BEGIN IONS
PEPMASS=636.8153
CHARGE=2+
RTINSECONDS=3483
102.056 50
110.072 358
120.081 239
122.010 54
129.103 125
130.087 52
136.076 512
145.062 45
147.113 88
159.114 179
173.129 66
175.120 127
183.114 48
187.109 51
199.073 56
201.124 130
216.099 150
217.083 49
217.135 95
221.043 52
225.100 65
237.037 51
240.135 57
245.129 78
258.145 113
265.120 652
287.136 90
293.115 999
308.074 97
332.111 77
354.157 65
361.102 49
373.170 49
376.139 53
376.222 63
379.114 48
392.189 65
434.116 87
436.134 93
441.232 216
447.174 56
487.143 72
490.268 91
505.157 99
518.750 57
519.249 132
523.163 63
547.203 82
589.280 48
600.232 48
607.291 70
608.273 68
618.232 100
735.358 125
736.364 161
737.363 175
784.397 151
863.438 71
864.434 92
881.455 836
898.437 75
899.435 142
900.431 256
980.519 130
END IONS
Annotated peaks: y(1) 147.113, y(3) 376.222, y(4) 490.268, y(6) 784.397, y(7) 881.455, y(7)++ 441.232, y(8) 980.519, b(2) 293.115, b(3) 392.189, y(1)-H2O 129.103, y(1)-NH3 130.087, y(2)-NH3 258.145, y(7)-H2O 863.438, y(7)-NH3 864.434, a(2) 265.120, internal NT 216.099, internal PF-CO 217.135, internal PF 245.129, internal PFFNT 607.291, imm. E 102.056, imm. F 120.081, imm. Y 136.076
Best hit: YEVPFFNTQK
Match confidence: 0.99
Other contenders: nothing close
Modifications: none; Chemical formula: C61H85N13O17; Precursor error: -2.0 ppm; Matched intensity: 56%; Measured neutral mass: 1271.616 Da; Order not shown by the fragments: Y1-E2, T8-Q9

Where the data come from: Sample origin: Saccharomyces cerevisiae. The sample: material: mitochondria; method: Orbitrap Exploris 480, DDA positive mode. Peptides were produced with trypsin as the protease.